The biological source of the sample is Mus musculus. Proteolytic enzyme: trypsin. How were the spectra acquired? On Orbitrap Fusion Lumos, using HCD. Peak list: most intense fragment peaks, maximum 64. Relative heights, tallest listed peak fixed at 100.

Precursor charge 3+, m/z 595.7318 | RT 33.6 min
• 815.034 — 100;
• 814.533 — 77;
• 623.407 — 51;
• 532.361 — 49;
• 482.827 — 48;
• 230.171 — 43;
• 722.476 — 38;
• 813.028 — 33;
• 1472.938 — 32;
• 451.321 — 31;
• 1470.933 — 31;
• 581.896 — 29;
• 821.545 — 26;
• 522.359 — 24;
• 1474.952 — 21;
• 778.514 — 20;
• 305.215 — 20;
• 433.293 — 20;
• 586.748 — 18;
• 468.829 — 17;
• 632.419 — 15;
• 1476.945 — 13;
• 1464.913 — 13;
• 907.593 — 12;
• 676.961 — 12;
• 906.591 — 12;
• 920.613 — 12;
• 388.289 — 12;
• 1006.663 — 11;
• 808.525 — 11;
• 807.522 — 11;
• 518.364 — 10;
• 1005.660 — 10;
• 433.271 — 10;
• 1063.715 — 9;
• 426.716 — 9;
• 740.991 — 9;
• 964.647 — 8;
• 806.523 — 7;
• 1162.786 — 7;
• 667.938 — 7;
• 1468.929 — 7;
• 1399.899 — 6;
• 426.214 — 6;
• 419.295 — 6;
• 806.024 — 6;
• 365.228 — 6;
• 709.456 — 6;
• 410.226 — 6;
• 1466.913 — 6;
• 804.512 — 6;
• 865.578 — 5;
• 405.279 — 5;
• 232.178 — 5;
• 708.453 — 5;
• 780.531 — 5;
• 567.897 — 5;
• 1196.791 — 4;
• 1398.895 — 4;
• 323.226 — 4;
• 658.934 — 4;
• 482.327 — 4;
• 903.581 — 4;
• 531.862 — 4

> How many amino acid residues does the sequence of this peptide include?
8 residues long.

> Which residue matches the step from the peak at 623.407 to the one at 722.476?
The interval measures 99.069 and matches valine (V), residue mass 99.068.

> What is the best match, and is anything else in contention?
[TMTpro]-QK[TMTpro]VVVTAK[TMTpro] [99%]

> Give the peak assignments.
y1 = 451.32, y2 = 522.36, y3 = 623.41, y4 = 722.48, y5 = 821.55, y6 = 920.61, y7++ = 676.96, b1 = 433.27, b2 = 865.58, b2++ = 433.29, b3 = 964.65, b3++ = 482.83, b4 = 1063.72, b4++ = 532.36, b5 = 1162.79, b5++ = 581.90, b6++ = 632.42, b7++ = 667.94, y5-NH3 = 804.51, y6-NH3 = 903.58, b7-H2O++ = 658.93, a1 = 405.28, intact tag = 305.22

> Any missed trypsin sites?
Cleavage did not occur after K2; the total is 1.

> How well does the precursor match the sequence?
The calculated value is m/z 595.7308, and the resulting error is +1.7 ppm.

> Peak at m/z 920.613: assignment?
Peak at m/z 920.613, assigned y6: the last 6 residues (VVVTAK), charge 1+.

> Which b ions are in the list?
b1, b2, b3, b4, b5, b6 and b7.